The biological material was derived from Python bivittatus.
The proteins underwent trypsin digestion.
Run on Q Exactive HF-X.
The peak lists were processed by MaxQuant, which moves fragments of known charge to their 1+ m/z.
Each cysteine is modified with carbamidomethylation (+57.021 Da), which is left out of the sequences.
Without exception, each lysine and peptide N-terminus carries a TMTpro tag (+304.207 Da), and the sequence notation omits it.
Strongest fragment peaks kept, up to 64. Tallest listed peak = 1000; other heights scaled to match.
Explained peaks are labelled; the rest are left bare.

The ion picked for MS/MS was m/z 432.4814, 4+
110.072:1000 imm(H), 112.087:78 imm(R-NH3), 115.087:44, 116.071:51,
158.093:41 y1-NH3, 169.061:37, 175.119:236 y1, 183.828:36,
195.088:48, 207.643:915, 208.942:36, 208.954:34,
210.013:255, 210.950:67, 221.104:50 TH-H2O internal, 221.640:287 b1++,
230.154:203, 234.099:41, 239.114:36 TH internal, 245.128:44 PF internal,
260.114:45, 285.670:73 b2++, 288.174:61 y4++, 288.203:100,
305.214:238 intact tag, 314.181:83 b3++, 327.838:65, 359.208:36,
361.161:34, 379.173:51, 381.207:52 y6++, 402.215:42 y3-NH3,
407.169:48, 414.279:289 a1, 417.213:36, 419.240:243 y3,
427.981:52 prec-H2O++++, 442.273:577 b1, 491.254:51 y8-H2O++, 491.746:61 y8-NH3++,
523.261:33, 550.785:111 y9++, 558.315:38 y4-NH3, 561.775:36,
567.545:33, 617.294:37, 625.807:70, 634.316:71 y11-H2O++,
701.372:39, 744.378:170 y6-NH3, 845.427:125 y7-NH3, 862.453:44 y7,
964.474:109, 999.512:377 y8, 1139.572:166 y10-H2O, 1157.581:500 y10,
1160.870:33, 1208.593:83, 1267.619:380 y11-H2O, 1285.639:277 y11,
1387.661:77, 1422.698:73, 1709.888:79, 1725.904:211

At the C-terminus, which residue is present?
R, that is, arginine.

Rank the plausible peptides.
{"HQGTHTGERPFR": 0.99}

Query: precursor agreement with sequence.
theoretical_mz=432.4819; error=-1.1 ppm.

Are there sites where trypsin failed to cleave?
No.

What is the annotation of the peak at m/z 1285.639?
That peak, m/z 1285.639, is y11: the last 11 residues (QGTHTGERPFR), charge 1+.